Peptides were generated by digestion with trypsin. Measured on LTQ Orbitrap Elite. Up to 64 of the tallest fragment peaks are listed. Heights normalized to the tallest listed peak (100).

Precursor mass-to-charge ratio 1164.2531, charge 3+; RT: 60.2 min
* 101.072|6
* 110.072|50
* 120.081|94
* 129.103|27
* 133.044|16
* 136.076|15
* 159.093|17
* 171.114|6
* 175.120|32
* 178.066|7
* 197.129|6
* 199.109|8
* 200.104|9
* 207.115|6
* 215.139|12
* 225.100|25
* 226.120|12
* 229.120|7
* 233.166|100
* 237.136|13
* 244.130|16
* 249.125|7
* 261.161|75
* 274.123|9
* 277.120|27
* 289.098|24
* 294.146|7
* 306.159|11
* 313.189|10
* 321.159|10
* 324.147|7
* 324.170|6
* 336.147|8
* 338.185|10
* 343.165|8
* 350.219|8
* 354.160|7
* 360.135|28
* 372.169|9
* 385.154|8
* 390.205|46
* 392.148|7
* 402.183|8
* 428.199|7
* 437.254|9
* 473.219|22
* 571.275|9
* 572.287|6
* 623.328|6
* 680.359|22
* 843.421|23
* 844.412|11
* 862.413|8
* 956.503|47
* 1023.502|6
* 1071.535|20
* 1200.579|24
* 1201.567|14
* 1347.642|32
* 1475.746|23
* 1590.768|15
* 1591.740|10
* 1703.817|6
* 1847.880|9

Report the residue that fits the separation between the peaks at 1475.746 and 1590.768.
A residue mass of 115.027, that of aspartate (D), matches the observed gap of 115.022.

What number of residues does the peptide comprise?
It contains 29 residues.

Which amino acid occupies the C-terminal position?
R = arginine.

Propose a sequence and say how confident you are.
LFELC[Carbamidomethyl]QAIVHSFPTGSIDKFEDIYGWVYR
Chance of being right: 0.99
Not ruled out: none

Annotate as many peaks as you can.
imm Q 101.072
imm H 110.072
imm F 120.081
imm C(cam) 133.044
imm Y 136.076
imm W 159.093
PT-CO internal 171.114
y1 175.120
PT internal 199.109
QA internal 200.104
HS internal 225.100
ID internal 229.120
a2 233.166
VH internal 237.136
DK internal 244.130
FE-CO internal 249.125
b2 261.161
LC[Carbamidomethyl] internal 274.123
FE internal 277.120
C[Carbamidomethyl]Q internal 289.098
VHS-H2O internal 306.159
QAI internal 313.189
y2-NH3 321.159
VHS internal 324.170
y2 338.185
PTGS internal 343.165
IVH internal 350.219
HSF-H2O internal 354.160
C[Carbamidomethyl]QA internal 360.135
HSF internal 372.169
b3 390.205
FED internal 392.148
LC[Carbamidomethyl]Q internal 402.183
y3 437.254
LC[Carbamidomethyl]QA internal 473.219
PTGSID internal 571.275
y4 623.328
y5 680.359
y6 843.421
b7-H2O 844.412
b7 862.413
y7 956.503
y17(2+) 1023.502
y8 1071.535
y9 1200.579
y10 1347.642
y11 1475.746
y12 1590.768

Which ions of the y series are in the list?
y1, y2, y3, y4, y5, y6, y7, y8, y9, y10, y11, y12 and y17.